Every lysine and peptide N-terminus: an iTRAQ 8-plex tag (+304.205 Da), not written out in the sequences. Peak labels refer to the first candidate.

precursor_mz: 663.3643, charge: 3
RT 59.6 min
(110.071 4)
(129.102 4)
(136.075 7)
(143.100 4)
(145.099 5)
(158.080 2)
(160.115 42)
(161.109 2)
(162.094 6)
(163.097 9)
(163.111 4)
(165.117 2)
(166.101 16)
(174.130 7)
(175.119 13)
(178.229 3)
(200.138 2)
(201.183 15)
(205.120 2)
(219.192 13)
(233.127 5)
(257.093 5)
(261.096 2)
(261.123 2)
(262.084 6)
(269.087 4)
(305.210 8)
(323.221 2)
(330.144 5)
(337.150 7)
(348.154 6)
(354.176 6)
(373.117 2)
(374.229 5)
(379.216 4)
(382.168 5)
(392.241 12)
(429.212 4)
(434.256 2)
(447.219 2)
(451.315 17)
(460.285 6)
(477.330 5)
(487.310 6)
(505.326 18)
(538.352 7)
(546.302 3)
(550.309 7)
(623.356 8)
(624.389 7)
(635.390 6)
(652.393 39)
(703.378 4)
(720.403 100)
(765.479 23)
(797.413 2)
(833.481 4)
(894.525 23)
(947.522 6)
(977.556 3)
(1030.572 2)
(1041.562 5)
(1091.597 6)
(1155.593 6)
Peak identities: none made
Putative IDs: unassigned
Precursor neutral mass: 1987.071 Da

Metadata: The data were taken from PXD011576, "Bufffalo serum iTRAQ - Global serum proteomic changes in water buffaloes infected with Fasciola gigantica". Sampled organism(s): Bos taurus. Conditions of this sample: material: serum; extract: abundant protein depletion (ProteoMiner), tryptic peptides. The proteins had been digested by trypsin. Acquisition details: instrument LTQ Orbitrap, fragmentation HCD.